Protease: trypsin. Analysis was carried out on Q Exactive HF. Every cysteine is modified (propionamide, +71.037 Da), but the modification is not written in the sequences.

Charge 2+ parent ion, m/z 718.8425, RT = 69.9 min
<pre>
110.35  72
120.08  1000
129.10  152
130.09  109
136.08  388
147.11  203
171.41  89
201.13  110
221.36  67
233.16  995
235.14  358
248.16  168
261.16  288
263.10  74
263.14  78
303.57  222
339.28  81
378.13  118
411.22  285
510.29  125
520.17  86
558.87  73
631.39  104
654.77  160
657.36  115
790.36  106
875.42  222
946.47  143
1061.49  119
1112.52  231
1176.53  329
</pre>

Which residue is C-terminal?
Lysine, symbol K.

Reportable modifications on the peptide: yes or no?
Yes, report oxidation on M7.

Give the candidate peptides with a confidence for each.
LFDDAAM(+15.99)FVYTK
How sure: near certain, 99%

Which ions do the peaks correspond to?
imm. F (120.08) | y1-H2O (129.10) | y1-NH3 (130.09) | imm. Y (136.08) | y1 (147.11) | a2 (233.16) | int VY-CO (235.14) | y2 (248.16) | b2 (261.16) | int FD (263.10) | int VY (263.14) | int FDD (378.13) | y3 (411.22) | y4 (510.29) | y5 (657.36) | y7 (875.42) | y8 (946.47) | y9 (1061.49) | y10 (1176.53)

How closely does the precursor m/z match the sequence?
m/z calculated: 718.8420. Resulting error: +0.8 ppm.

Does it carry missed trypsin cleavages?
It has none.

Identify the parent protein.
Peroxisomal biosis factor 11 gamma (PEX11G, F1MTQ5), residues 65 to 76.